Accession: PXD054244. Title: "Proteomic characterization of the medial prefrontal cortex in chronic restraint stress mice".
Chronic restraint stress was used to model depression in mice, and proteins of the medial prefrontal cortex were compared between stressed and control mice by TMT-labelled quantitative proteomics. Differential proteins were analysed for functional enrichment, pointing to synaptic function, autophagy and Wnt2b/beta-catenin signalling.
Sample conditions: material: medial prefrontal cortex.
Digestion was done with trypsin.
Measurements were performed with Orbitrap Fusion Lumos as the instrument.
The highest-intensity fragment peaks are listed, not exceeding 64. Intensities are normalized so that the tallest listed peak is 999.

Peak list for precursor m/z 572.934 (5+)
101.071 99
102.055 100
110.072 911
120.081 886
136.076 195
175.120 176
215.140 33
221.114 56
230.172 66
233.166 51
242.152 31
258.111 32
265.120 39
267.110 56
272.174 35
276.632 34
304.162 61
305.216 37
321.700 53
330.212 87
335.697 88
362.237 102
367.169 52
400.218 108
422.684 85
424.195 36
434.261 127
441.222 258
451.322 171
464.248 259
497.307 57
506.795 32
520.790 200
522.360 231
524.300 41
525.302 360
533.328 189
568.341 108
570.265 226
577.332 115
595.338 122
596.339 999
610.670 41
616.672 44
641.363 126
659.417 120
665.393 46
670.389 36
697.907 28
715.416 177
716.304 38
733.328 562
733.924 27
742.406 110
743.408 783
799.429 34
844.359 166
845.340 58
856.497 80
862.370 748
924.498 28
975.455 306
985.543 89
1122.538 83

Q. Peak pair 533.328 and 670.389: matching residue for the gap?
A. The match is histidine (H): gap 137.061, residue mass 137.059.

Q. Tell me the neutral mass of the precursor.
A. It comes to 2859.634 Da, via (m/z − 1.00728) × 5.

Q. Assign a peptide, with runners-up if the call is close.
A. [TMTpro]-EVHEQLLQLHSTQLQLHAK[TMTpro], 99%

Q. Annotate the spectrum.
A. 110.072 = imm(H), 464.248 = b5^2, 522.360 = y2, 520.790 = b6^2, 533.328 = b2, 451.322 = y1, 434.261 = b1, 641.363 = b8^2, 659.417 = y3, 577.332 = b7^2, 400.218 = b4^2, 102.055 = imm(E), 101.071 = imm(Q), 335.697 = b3^2, 330.212 = y3^2, 321.700 = y3-17^2, 665.393 = y9^2, 616.672 = b13^3, 305.216 = whole tag, 670.389 = b3, 799.429 = b4, 697.907 = b9^2, 924.498 = b13^2, 733.924 = y10^2
Further peaks fit a co-eluting peptide: [TMTpro]-GYAFIEYEHER [z=3] - 175.120 = y1, 304.162 = y2, 441.222 = y3, 525.302 = b2, 570.265 = y4, 596.339 = b3, 733.328 = y5, 743.408 = b4, 856.497 = b5, 862.370 = y6, 975.455 = y7